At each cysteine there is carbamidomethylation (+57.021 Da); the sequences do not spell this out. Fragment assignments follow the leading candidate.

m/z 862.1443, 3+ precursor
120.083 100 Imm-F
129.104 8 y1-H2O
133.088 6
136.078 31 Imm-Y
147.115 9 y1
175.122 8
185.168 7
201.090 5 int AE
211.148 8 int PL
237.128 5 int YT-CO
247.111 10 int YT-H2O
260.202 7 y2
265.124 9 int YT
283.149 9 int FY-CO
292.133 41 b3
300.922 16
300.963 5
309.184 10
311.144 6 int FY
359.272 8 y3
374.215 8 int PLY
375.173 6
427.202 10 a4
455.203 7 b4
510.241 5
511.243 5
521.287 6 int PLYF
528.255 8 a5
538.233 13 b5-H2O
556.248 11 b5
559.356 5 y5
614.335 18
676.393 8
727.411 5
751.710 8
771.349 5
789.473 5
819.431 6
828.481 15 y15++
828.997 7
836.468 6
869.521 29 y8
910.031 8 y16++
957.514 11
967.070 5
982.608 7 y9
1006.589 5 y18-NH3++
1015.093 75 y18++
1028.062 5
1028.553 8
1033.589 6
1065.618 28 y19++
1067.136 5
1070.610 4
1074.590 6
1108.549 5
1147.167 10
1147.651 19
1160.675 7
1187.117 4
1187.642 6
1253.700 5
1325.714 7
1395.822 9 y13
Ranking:
1. SGFYTPLYFLGNNKLPNVAEVIK (prob. 99%)
PTMs: none
Calculated mass: 2583.3737 Da
Share of listed intensity explained: 67%
Bonds covered: 12 of 22
Specificity: one end was not made by the enzyme

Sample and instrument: The enzyme used for digestion was trypsin. For these measurements the instrument was Q Exactive HF-X and fragmentation was done by HCD.